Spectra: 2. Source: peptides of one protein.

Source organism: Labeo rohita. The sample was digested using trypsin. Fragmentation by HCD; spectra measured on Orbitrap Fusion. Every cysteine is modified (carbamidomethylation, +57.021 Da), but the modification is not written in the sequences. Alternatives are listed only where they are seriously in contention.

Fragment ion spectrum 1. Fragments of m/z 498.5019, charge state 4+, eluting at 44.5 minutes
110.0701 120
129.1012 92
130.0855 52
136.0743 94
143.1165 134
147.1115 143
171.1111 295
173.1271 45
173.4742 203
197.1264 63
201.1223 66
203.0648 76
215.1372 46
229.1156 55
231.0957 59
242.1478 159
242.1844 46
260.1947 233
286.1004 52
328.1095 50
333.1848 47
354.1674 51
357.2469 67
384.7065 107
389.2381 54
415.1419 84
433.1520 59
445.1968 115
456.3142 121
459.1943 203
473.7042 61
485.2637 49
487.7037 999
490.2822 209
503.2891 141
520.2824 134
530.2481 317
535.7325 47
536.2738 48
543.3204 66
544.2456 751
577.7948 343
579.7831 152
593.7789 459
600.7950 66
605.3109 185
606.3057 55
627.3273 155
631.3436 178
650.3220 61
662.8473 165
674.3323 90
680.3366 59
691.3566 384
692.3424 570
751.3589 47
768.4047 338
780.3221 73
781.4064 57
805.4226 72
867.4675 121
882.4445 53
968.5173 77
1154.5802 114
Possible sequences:
- VENHDNAHGLVISDTELK | 99%
Annotated peaks: Imm-H at 110.0701, y1-H2O at 129.1012, y1-NH3 at 130.0855, y1 at 147.1115, a2 at 201.1223, int(SD) at 203.0648, b2 at 229.1156, int(TE) at 231.0957, y2-H2O at 242.1844, y2 at 260.1947, y3 at 389.2381, int(SDTE) at 433.1520, b8++ at 459.1943, b9++ at 487.7037, y4 at 490.2822, b10-NH3++ at 535.7325, b10++ at 544.2456, b11++ at 593.7789, y5 at 605.3109, b12++ at 650.3220, y6-H2O at 674.3323, y6 at 692.3424, b7 at 780.3221, y7 at 805.4226
Likely also present: LGAVDATVHQGLASR (3+), giving b2 at 171.1111, b3 at 242.1478, y3 at 333.1848, y5 at 503.2891, y6 at 631.3436, y7 at 768.4047, y8 at 867.4675, y9 at 968.5173, y11 at 1154.5802

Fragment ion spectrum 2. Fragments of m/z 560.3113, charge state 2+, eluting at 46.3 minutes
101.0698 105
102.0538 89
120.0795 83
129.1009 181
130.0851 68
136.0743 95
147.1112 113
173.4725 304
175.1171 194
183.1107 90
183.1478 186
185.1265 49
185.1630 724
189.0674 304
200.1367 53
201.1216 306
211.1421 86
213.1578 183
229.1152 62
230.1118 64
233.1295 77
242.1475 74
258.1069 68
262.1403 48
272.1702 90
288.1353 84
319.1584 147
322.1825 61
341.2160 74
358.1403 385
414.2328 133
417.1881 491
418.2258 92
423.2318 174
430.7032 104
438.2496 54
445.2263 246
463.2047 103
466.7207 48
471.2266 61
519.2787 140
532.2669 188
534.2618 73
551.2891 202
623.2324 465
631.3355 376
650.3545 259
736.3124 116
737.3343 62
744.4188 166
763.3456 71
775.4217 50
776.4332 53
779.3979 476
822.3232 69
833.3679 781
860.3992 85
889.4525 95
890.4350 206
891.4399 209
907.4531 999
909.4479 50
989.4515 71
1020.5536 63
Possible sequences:
- VIQEVQTFR | 99%
Annotated peaks: Imm-Q at 101.0698, Imm-E at 102.0538, Imm-F at 120.0795, y1 at 175.1171, a2 at 185.1630, b2 at 213.1578, y2 at 322.1825, b3 at 341.2160, y3 at 423.2318, y7-H2O++ at 445.2263, y4-NH3 at 534.2618, y4 at 551.2891, y5 at 650.3545, y6 at 779.3979, y7-H2O at 889.4525, y7-NH3 at 890.4350, y7-NH3 isotope at 891.4399, y7 at 907.4531
Likely also present: MGVPICGACR (2+), giving b2 at 189.0674, b3 at 288.1353, y4 at 463.2047, y5 at 623.2324, y6 at 736.3124, y7 at 833.3679, y9 at 989.4515

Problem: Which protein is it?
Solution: Adenylyl cyclase-associated protein (H4Q32_006205, A0ABQ8LQF4).

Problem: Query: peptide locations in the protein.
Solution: VIQEVQTFR (124-132), VENHDNAHGLVISDTELK (338-355).

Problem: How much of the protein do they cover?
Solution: 6% (27 of 482 residues).